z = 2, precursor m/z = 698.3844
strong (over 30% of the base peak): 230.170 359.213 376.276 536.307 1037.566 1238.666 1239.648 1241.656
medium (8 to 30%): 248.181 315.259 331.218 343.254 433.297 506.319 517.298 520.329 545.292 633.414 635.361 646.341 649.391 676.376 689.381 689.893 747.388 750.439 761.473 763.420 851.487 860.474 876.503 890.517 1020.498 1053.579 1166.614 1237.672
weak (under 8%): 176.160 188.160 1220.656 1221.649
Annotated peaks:
230.170,whole tag
359.213,b1
1037.566,y6
536.307,y2
376.276,y1
851.487,y5
750.439,y4
545.292,b2
747.388,b4
649.391,y3
331.218,a1
646.341,b3
689.381,prec-H2O++
860.474,b5
1020.498,b6
517.298,a2
Leading candidate: [TMT6plex]-EWTTLC[Carbamidomethyl]K[TMT6plex]
Confidence: very likely, 90%
Precursor mass error: -6.5 ppm; Share of listed intensity explained: 48%; Cleavages seen: 6 of 6; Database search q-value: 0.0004; From protein: Dynein axonemal heavy chain 7 (DNAH7, Q8WXX0); Residues: 2932-2938; Residues whose order the peaks leave open: none
Another precursor seems to contribute: [TMT6plex]-LYEQLSGK[TMT6plex], charge 2, m/z 698.42; its peaks: y2 433.297, b2 506.319, y3 520.329, y4 633.414, b3 635.361, y5 761.473, b4 763.420, b5 876.503, y6 890.517, y7 1053.579

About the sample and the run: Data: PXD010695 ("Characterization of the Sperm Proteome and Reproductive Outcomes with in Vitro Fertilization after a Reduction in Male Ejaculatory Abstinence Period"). The sample was obtained from Homo sapiens. The sample: material: sperm from semen; clinical group: normal. Proteins were cut into peptides with trypsin. The mass spectrometer used was Orbitrap Fusion, with HCD as the fragmentation method.